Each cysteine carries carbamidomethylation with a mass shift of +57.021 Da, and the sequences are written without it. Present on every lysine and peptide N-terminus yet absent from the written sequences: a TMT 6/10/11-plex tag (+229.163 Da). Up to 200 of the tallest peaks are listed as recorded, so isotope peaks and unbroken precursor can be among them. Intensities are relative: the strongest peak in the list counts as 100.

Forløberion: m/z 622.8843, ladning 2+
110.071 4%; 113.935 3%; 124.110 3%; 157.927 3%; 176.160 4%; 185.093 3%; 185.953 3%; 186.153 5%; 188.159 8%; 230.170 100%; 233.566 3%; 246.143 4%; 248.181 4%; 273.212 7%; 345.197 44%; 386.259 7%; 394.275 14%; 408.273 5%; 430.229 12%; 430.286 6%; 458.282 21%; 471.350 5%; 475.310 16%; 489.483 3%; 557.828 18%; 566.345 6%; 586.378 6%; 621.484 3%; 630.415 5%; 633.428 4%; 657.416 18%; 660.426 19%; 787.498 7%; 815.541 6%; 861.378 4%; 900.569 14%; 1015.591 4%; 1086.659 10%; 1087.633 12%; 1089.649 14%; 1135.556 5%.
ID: DLKPSNI
ID confidence: 25%
Other candidates: DLKPSNL (25%); DIKPSNL (25%); DIKPSNI (25%)
I/L variants: identical fragment masses.
Observed mass: 1243.754 Da
Fragment assignments for the leading candidate:
  230.170 whole tag
  246.143 y2
  345.197 b1
  430.229 y4
  430.286 a2
  458.282 b2
  787.498 y5
  815.541 b3
  900.569 y6

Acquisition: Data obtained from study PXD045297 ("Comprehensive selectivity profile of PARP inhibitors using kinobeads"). Origin (species): Homo sapiens. Kinobeads competition pull-down with PARP inhibitors (olaparib, talazoparib, niraparib) in a lysate mix of human cell lines and placenta, in a 9-point dose-response with TMT quantification. The aim is to find kinase off-targets of each inhibitor. Sample details: material: lysate mix of HEK293, K-562, HepG2 cells and placenta; method: kinobeads pull-down, TMT labelled. Protein digestion was performed with trypsin.